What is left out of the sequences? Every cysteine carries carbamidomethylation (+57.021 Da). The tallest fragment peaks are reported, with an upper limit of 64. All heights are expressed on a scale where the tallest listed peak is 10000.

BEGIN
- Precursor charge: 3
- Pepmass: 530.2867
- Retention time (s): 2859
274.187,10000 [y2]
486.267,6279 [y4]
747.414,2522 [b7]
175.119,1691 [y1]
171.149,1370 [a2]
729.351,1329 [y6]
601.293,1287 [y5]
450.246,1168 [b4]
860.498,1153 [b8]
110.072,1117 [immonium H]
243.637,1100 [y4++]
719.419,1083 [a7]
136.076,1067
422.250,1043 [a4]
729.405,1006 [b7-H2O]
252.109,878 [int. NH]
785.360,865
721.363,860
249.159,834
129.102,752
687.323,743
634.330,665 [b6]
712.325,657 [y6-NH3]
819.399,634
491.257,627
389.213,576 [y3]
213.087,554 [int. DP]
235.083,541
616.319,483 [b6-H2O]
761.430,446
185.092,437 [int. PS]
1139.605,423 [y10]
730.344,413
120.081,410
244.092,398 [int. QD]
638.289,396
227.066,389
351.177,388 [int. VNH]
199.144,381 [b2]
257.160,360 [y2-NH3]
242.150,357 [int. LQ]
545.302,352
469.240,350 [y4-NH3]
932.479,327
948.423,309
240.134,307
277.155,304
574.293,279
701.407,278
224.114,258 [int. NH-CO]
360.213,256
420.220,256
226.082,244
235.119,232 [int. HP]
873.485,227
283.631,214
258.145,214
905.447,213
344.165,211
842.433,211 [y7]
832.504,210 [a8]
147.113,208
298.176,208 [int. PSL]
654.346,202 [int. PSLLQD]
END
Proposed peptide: VVNHPSLLQDPDVR
Confidence: 99%
Modified residues: none
Elemental formula: C69H113N21O22
Monoisotopic mass: 1587.8369 Da
Explained intensity: 75%
Protein: Sorting nexin-1 (snx1a, A0A8C4IS51)
Another precursor seems to contribute: IYFM[Oxidation]AGTSR, 2+, precursor 531.26. Ions: b2 277.155, y4 420.220, y5 491.257, y6 638.289, y7 785.360, y8 948.423

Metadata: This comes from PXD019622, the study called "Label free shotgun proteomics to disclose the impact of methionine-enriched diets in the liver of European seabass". organism=Dicentrarchus labrax. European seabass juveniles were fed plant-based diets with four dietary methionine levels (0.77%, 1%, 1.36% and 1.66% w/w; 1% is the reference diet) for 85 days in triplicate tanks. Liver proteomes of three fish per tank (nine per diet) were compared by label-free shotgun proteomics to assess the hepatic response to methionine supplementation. Sample details: material: liver; time: 85 days of feeding. Proteolysis: trypsin. Recorded on Q Exactive.